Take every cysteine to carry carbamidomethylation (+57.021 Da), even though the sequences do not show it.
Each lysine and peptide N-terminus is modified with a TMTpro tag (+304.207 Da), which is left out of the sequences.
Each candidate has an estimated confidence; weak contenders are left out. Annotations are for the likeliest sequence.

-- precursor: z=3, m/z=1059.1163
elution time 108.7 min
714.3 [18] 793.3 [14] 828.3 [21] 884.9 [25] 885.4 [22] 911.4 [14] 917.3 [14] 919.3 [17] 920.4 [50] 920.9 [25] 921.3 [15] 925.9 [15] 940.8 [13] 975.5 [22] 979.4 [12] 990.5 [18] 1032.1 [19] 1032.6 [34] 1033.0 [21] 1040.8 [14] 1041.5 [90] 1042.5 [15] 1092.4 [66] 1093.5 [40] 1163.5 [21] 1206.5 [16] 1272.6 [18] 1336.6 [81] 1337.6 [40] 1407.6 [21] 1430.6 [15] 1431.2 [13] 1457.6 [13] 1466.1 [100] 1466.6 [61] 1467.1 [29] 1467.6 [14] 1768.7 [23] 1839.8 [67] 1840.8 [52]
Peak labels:
714.3  b3+
828.3  b12++
884.9  b13++
911.4  b14-H2O++
920.4  b14++
979.4  y9-NH3+
990.5  b5+
1206.5  b7+
1336.6  y12+
1337.6  y12+ 13C
1407.6  y13+
1430.6  b23++
1466.1  b24++
1768.7  b13+
1839.8  b14+
1840.8  b14+ 13C
Best match: DMYM[Oxidation]ESEGGDGYLAPENGYLM[Oxidation]EAAPE, probability 0.45; else DM[Oxidation]YMESEGGDGYLAPENGYLM[Oxidation]EAAPE, probability 0.10
Localization is not certain.

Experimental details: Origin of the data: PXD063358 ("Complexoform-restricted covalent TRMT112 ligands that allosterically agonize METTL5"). Species sampled: Homo sapiens. The enzyme used for digestion was trypsin. These are CID spectra. Fragments were measured at unit resolution, so match them within 0.5 m/z.